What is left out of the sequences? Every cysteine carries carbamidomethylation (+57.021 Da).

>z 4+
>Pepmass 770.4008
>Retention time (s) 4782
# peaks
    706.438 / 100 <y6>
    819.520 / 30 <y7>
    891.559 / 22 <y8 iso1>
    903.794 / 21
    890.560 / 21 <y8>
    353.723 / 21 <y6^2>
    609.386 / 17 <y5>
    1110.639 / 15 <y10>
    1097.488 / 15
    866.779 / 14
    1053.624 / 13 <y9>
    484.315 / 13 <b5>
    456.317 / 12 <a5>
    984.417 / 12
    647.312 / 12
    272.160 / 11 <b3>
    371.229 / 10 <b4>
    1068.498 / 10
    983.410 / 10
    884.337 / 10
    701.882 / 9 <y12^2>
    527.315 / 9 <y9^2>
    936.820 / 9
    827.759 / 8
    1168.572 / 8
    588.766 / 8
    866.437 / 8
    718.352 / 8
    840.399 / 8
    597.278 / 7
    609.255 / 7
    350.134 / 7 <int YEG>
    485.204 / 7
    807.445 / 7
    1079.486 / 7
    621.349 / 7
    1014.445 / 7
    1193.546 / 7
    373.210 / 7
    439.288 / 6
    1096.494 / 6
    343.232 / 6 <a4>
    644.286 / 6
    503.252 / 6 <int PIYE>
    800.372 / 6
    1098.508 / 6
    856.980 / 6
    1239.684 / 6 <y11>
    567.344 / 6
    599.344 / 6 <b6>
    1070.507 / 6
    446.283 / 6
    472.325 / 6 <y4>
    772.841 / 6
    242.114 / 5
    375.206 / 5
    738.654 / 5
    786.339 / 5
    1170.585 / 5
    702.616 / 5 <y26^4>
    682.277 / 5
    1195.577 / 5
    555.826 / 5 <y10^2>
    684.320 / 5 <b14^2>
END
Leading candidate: TGIVLDSGDGVTHDVPIYEGYALPHAILR
Confidence: 0.99
Mods: none; Molecular formula: C139H216N36O43; Calculated mass: 3077.5822 Da; Matched intensity: 53%; Bond coverage: 14 of 28; Observed mass: 3077.574 Da; Peptide ends: one end was not made by the enzyme; Order not fixed by the main ion series: T1-I3, S7-D14, V15-I17, A26-R29

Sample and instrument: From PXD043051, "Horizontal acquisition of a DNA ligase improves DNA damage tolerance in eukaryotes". Organism: Adineta vaga. The enzyme used for digestion was trypsin. The experiment used timsTOF Pro as its mass spectrometer.